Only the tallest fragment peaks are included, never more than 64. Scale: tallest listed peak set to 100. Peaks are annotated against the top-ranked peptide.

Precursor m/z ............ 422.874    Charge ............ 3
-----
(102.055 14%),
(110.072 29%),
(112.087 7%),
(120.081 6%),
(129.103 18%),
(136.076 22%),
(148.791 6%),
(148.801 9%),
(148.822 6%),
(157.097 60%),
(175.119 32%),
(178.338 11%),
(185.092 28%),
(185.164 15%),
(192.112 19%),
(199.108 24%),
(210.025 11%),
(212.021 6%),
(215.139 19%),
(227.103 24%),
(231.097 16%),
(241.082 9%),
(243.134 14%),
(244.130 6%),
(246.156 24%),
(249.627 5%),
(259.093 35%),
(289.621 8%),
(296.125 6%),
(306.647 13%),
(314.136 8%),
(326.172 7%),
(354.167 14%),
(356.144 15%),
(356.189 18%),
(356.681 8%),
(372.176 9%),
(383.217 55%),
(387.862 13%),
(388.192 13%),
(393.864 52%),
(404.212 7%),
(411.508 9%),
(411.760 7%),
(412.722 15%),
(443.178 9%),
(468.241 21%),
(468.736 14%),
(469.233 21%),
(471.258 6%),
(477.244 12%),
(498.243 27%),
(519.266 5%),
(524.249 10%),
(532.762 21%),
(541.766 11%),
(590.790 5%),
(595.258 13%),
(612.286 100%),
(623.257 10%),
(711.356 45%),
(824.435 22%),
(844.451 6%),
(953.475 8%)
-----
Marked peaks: y1 at 175.119; y2 at 246.156; y3 at 383.217; y3²⁺ at 192.112; y4 at 498.243; y4²⁺ at 249.627; y5 at 612.286; y5²⁺ at 306.647; y6 at 711.356; y7 at 824.435; y7²⁺ at 412.722; y8 at 953.475; y8²⁺ at 477.244; y9²⁺ at 541.766; y10³⁺ at 393.864; b2 at 185.092; b3 at 314.136; b4 at 443.178; y5-NH3 at 595.258; y7-NH3²⁺ at 404.212; y8-H2O²⁺ at 468.241; y8-NH3²⁺ at 468.736; y9-H2O²⁺ at 532.762; b3-H2O at 296.125; a2 at 157.097; int. PE-CO at 199.108; int. EL-CO at 215.139; int. PE at 227.103; int. EE-CO at 231.097; int. EE-H2O at 241.082; int. EL at 243.134; int. EE at 259.093; int. EEL-H2O at 354.167; int. PEE at 356.144; int. EEL at 372.176; int. PEEL at 469.233; E immonium at 102.055; H immonium at 110.072; R-NH3 immonium at 112.087
Rank 1: SPEELVNDHAR, 99%
Calculated monoisotopic mass: 1265.6000 Da
Bonds covered: 10 of 10
Termini: one end was not made by the enzyme
Stretches of unproven order: none

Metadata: Species: Homo sapiens. Experimental condition: material: sperm; extract: acid-extracted protamines, gel bands of protamine 1 and 2. Digested with trypsin. Acquisition instrument: Orbitrap Fusion Lumos.